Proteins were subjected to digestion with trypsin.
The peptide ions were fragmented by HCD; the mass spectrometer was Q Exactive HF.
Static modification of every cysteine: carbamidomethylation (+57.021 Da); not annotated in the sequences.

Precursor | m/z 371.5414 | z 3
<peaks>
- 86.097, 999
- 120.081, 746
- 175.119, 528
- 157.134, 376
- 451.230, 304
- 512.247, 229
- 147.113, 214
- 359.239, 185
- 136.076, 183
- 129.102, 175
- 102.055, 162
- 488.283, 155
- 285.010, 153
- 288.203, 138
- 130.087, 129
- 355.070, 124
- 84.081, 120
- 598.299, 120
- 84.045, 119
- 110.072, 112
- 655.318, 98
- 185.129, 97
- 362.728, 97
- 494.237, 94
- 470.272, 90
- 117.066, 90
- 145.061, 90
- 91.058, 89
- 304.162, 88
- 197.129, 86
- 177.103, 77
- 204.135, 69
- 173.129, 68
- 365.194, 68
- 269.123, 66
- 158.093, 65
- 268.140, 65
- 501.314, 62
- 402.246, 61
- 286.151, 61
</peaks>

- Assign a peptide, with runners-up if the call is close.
  * ERPEIEALR: confident

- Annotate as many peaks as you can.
  Imm-E-H2O	84.045
Imm-L/I	86.097
a1	102.055
AL-CO internal	157.134
y1-NH3	158.093
y1	175.119
AL internal	185.129
b2-H2O	268.140
b2-NH3	269.123
b2	286.151
y2	288.203
b5-H2O(2+)	304.162
y3	359.239
b3-H2O	365.194
y4-H2O	470.272
y4	488.283
b4-H2O	494.237
b4	512.247

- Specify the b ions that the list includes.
  b2 and b4.

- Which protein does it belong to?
  Gamma-glutamyltranspeptidase 1 (CELE_Y7A9A.1, O18256, Caenorhabditis elegans), residues 220 to 228.

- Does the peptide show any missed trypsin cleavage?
  Missed sites: 0.